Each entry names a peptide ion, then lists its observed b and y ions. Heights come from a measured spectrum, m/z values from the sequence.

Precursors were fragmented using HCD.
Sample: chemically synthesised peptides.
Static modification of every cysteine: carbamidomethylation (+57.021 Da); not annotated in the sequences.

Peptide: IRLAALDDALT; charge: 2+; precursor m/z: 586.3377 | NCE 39
Peak: 120.0655 / 9199 y1
Peak: 233.1496 / 3899 y2
Peak: 270.1924 / 2000 b2
Peak: 383.2765 / 600 b3
Peak: 454.3136 / 1801 b4
Peak: 525.3508 / 6602 b5
Peak: 638.4348 / 2600 b6
Peak: 753.4617 / 3101 b7
Peak: 868.4887 / 10000 b8
Peak: 939.5258 / 2800 b9

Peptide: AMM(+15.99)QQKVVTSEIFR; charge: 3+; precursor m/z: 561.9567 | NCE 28
Peak: 175.1190 / 700 y1
Peak: 203.0849 / 1300 b2
Peak: 322.1874 / 800 y2
Peak: 326.1767 / 400 y5²⁺
Peak: 350.1203 / 600 b3
Peak: 367.6698 / 1600 b6²⁺
Peak: 376.7005 / 600 y6²⁺
Peak: 417.2040 / 2100 b7²⁺
Peak: 426.2347 / 300 y7²⁺
Peak: 435.2714 / 1801 y3
Peak: 466.7383 / 500 b8²⁺
Peak: 478.1789 / 400 b4
Peak: 517.2621 / 600 b9²⁺
Peak: 539.8164 / 600 y9²⁺
Peak: 564.3140 / 2300 y4
Peak: 603.8457 / 200 y10²⁺
Peak: 606.2374 / 1300 b5
Peak: 651.3461 / 5098 y5
Peak: 667.8750 / 600 y11²⁺
Peak: 734.3324 / 1400 b6
Peak: 741.3927 / 5298 y12²⁺
Peak: 752.3937 / 10000 y6
Peak: 806.9129 / 700 y13²⁺
Peak: 833.4008 / 2500 b7
Peak: 851.4622 / 3401 y7
Peak: 932.4692 / 700 b8
Peak: 950.5306 / 700 y8
Peak: 1078.6255 / 200 y9
Peak: 1206.6841 / 100 y10

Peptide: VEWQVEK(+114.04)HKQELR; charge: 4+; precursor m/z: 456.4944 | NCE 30
Peak: 175.1190 / 800 y1
Peak: 229.1183 / 2700 b2
Peak: 288.2030 / 2200 y2
Peak: 337.2032 / 700 y5²⁺
Peak: 351.5368 / 100 y7³⁺
Peak: 405.7327 / 1200 y6²⁺
Peak: 417.2456 / 800 y3
Peak: 427.5738 / 400 y9³⁺
Peak: 470.2600 / 500 y10³⁺
Peak: 526.8016 / 3101 y7²⁺
Peak: 532.2864 / 2500 y11³⁺
Peak: 543.2562 / 200 b4
Peak: 545.3042 / 2300 y4
Peak: 550.2863 / 1000 b12³⁺
Peak: 575.3007 / 600 y12³⁺
Peak: 591.3229 / 4299 y8²⁺
Peak: 640.8571 / 10000 y9²⁺
Peak: 673.3992 / 1500 y5
Peak: 704.8864 / 4099 y10²⁺
Peak: 797.9261 / 300 y11²⁺
Peak: 810.4581 / 1500 y6
Peak: 1052.5959 / 200 y7

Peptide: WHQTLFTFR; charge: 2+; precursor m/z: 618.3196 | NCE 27
Peak: 175.1190 / 400 y1
Peak: 322.1874 / 200 y2
Peak: 324.1455 / 6899 b2
Peak: 423.2350 / 400 y3
Peak: 452.2041 / 1400 b3
Peak: 525.2800 / 7300 y8²⁺
Peak: 553.2518 / 300 b4
Peak: 570.3035 / 900 y4
Peak: 666.3358 / 300 b5
Peak: 683.3875 / 700 y5
Peak: 784.4352 / 3101 y6
Peak: 813.4042 / 200 b6
Peak: 912.4938 / 10000 y7
Peak: 1049.5527 / 500 y8

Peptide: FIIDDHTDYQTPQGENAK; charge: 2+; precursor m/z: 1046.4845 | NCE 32
Peak: 147.1128 / 1200 y1
Peak: 218.1499 / 1500 y2
Peak: 261.1598 / 3101 b2
Peak: 332.1928 / 2700 y3
Peak: 374.2438 / 200 b3
Peak: 461.2354 / 800 y4
Peak: 489.2708 / 200 b4
Peak: 518.2569 / 3301 y5
Peak: 604.2977 / 500 b5
Peak: 646.3155 / 500 y6
Peak: 675.3041 / 200 b11²⁺
Peak: 741.3566 / 1801 b6
Peak: 743.3682 / 10000 y7
Peak: 744.8393 / 1200 y13²⁺
Peak: 802.3528 / 700 y14²⁺
Peak: 816.3704 / 100 b14²⁺
Peak: 842.4043 / 1300 b7
Peak: 844.4159 / 2800 y8
Peak: 859.8663 / 600 y15²⁺
Peak: 916.4083 / 1100 y16²⁺
Peak: 957.4312 / 2300 b8
Peak: 972.4745 / 800 y9
Peak: 972.9503 / 200 y17²⁺
Peak: 973.4318 / 500 b17²⁺
Peak: 1120.4945 / 1400 b9
Peak: 1135.5378 / 1500 y10
Peak: 1248.5531 / 2000 b10
Peak: 1250.5648 / 1600 y11
Peak: 1349.6008 / 1801 b11
Peak: 1351.6124 / 2000 y12
Peak: 1488.6714 / 500 y13
Peak: 1574.7122 / 300 b13
Peak: 1603.6984 / 300 y14
Peak: 1718.7252 / 400 y15
Peak: 1760.7762 / 200 b15

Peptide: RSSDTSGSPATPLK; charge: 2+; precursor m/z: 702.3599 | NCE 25
Peak: 147.1128 / 1771 y1
Peak: 260.1969 / 208 y2
Peak: 357.2496 / 10000 y3
Peak: 438.1963 / 104 b9²⁺
Peak: 446.1994 / 3645 b4
Peak: 458.2973 / 938 y4
Peak: 473.7149 / 312 b10²⁺
Peak: 524.2387 / 729 b11²⁺
Peak: 547.2471 / 104 b5
Peak: 572.7651 / 625 b12²⁺
Peak: 626.3872 / 1354 y6
Peak: 629.3071 / 417 b13²⁺
Peak: 634.2791 / 208 b6
Peak: 691.3005 / 208 b7
Peak: 713.4192 / 104 y7
Peak: 770.4407 / 104 y8
Peak: 778.3326 / 1771 b8
Peak: 946.4225 / 938 b10
Peak: 958.5204 / 2084 y10
Peak: 1047.4701 / 6147 b11
Peak: 1247.6113 / 208 y13
Peak: 1257.6069 / 1250 b13

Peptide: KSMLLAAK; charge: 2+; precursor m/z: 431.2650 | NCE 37
Peak: 147.1128 / 10000 y1
Peak: 216.1343 / 1333 b2
Peak: 218.1499 / 5667 y2
Peak: 289.1870 / 4666 y3
Peak: 358.2122 / 1333 b7²⁺
Peak: 402.2711 / 3000 y4
Peak: 460.2588 / 667 b4
Peak: 515.3552 / 1666 y5
Peak: 573.3429 / 1333 b5
Peak: 644.3800 / 667 b6
Peak: 646.3956 / 1333 y6
Peak: 733.4277 / 3666 y7

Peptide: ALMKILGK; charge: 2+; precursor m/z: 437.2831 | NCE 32
Peak: 147.1128 / 2000 y1
Peak: 185.1284 / 4399 b2
Peak: 204.1343 / 3601 y2
Peak: 279.7023 / 200 y5²⁺
Peak: 316.1689 / 400 b3
Peak: 317.2183 / 4700 y3
Peak: 345.2226 / 2200 y6²⁺
Peak: 401.7646 / 2800 y7²⁺
Peak: 430.3024 / 3799 y4
Peak: 444.2639 / 400 b4
Peak: 557.3480 / 1300 b5
Peak: 558.3973 / 4800 y5
Peak: 670.4320 / 400 b6
Peak: 689.4379 / 10000 y6
Peak: 727.4535 / 300 b7
Peak: 802.5219 / 700 y7

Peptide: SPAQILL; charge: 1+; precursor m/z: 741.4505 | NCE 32
Peak: 185.0921 / 1300 b2
Peak: 245.1860 / 400 y2
Peak: 256.1292 / 1700 b3
Peak: 384.1878 / 10000 b4
Peak: 497.2718 / 4600 b5
Peak: 610.3559 / 1200 b6

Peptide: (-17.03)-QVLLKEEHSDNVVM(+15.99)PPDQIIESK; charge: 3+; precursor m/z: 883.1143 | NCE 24
Peak: 147.1128 / 300 y1
Peak: 234.1448 / 1000 y2
Peak: 324.1918 / 900 b3
Peak: 363.1874 / 600 y3
Peak: 437.2758 / 800 b4
Peak: 465.2505 / 200 y8²⁺
Peak: 476.2715 / 500 y4
Peak: 480.7611 / 100 b8²⁺
Peak: 513.7769 / 4900 y9²⁺
Peak: 524.2771 / 200 b9²⁺
Peak: 581.7906 / 600 b10²⁺
Peak: 587.2946 / 2200 y10²⁺
Peak: 589.3555 / 100 y5
Peak: 636.8289 / 400 y11²⁺
Peak: 638.8120 / 2700 b11²⁺
Peak: 686.3630 / 100 y12²⁺
Peak: 688.3463 / 5098 b12²⁺
Peak: 694.4134 / 200 b6
Peak: 717.4141 / 300 y6
Peak: 737.8804 / 3101 b13²⁺
Peak: 811.3981 / 5698 b14²⁺
Peak: 823.4560 / 200 b7
Peak: 832.4411 / 200 y7
Peak: 859.9246 / 200 b15²⁺
Peak: 912.9435 / 200 y16²⁺
Peak: 929.4938 / 1200 y8
Peak: 960.5149 / 400 b8
Peak: 965.9644 / 200 b17²⁺
Peak: 1026.5466 / 10000 y9
Peak: 1029.9937 / 300 b18²⁺
Peak: 1041.9861 / 200 y18²⁺
Peak: 1047.5470 / 700 b9
Peak: 1106.0336 / 300 y19²⁺
Peak: 1143.0778 / 200 b20²⁺
Peak: 1162.5739 / 200 b10
Peak: 1173.5820 / 3101 y10
Peak: 1207.5990 / 300 b21²⁺
Peak: 1272.6504 / 1200 y11
Peak: 1276.6168 / 300 b11
Peak: 1371.7189 / 100 y12
Peak: 1375.6852 / 800 b12
Peak: 1474.7537 / 700 b13
Peak: 1621.7891 / 700 b14

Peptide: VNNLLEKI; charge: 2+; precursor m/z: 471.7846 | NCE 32
Peak: 132.1019 / 2900 y1
Peak: 214.1186 / 7998 b2
Peak: 260.1969 / 10000 y2
Peak: 328.1616 / 4900 b3
Peak: 389.2395 / 5698 y3
Peak: 441.2456 / 1300 b4
Peak: 502.3235 / 6602 y4
Peak: 554.3297 / 300 b5
Peak: 615.4076 / 2600 y5
Peak: 683.3723 / 600 b6
Peak: 729.4505 / 6602 y6
Peak: 811.4672 / 700 b7
Peak: 843.4935 / 7598 y7